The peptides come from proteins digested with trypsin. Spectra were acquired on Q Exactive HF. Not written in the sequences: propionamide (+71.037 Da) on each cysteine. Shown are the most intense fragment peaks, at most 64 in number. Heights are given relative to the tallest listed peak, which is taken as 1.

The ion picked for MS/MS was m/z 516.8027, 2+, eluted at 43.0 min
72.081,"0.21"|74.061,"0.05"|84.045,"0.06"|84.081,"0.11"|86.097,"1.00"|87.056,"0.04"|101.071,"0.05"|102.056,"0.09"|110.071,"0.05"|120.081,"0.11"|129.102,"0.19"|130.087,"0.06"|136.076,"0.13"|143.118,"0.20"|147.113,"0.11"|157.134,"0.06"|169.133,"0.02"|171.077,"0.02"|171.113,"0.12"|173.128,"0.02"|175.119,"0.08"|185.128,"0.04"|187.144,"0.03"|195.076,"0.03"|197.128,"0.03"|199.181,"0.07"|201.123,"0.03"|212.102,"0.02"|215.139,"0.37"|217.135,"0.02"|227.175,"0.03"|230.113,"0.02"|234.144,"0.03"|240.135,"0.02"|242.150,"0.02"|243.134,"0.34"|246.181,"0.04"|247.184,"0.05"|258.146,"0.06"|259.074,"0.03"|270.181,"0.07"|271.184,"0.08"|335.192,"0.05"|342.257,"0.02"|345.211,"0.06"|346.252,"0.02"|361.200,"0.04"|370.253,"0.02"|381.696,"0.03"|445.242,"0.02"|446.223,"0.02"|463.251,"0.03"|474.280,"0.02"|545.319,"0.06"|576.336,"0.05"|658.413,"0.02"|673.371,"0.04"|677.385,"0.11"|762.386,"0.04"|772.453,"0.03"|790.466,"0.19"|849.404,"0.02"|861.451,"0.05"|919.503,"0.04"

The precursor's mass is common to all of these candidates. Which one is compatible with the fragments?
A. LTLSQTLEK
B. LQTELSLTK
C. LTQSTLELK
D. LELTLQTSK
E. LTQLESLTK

Candidate D. Counting the matched b and y ions gives 3 for A, 3 for B, 3 for C, 9 for D and 3 for E.

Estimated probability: 0.99
Fragment matches: 86.097: immonium L/I, 215.139: a2, 243.134: b2, 790.466: y7, 129.102: y1-H2O, 147.113: y1, 677.385: y6, 84.081: immonium K-NH3, 102.056: immonium E, 84.045: immonium E-H2O, 130.087: y1-NH3, 576.336: y5, 101.071: immonium Q, 335.192: y3, 74.061: immonium T, 919.503: y8, 463.251: y4, 772.453: y7-H2O, 234.144: y2, 212.102: internal QT-H2O, 445.242: y4-H2O, 446.223: y4-NH3, 242.150: internal LQ, 230.113: internal QT